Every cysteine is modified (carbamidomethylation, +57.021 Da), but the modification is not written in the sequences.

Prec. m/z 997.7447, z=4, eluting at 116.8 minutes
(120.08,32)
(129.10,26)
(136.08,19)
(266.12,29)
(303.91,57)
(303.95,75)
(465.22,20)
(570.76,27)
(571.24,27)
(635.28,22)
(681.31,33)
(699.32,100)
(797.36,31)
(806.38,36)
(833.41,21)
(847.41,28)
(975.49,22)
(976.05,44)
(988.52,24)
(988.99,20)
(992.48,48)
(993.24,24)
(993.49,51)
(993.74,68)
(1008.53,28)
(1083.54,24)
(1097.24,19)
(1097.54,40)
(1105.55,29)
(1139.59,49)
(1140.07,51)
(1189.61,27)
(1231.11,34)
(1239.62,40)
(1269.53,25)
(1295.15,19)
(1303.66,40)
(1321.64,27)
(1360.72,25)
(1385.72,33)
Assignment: HQQASFPSQEELQTVISEKEKEITDLCNELESLK
Probability: 0.90
Precursor error: +2.0 ppm | Share of listed intensity explained: 66% | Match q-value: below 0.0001 | Neutral mass: 3986.950 Da | Residues whose order the peaks leave open: H1-Q2, Q3-A4, S5-F6, P7-E10, I16-I23, T24-D25, C27-K34
Labelled peaks:
992.48  y8
1105.55  y9
1321.64  y11
1139.59  y19++
1239.62  y21++
1303.66  y22++
266.12  b2
465.22  b4
699.32  b6
570.76  b10++
1269.53  b11
635.28  b11++
806.38  b14++
129.10  y1-H2O
1231.11  y21-NH3++
1295.15  y22-NH3++
681.31  b6-H2O
797.36  b14-H2O++
847.41  b15-NH3++
1140.07  b20-H2O++
993.24  prec-H2O++++
993.49  prec-NH3++++
571.24  int PSQEE
120.08  Imm-F
993.74  prec-NH3++++ 13C

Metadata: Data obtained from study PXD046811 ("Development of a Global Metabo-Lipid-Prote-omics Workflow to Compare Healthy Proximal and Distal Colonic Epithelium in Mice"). The specimen is from Mus musculus. Sample conditions: genotype: wild type; health: healthy. Proteins were digested with trypsin. Tandem mass spectra were obtained on Q Exactive HF-X by means of HCD fragmentation.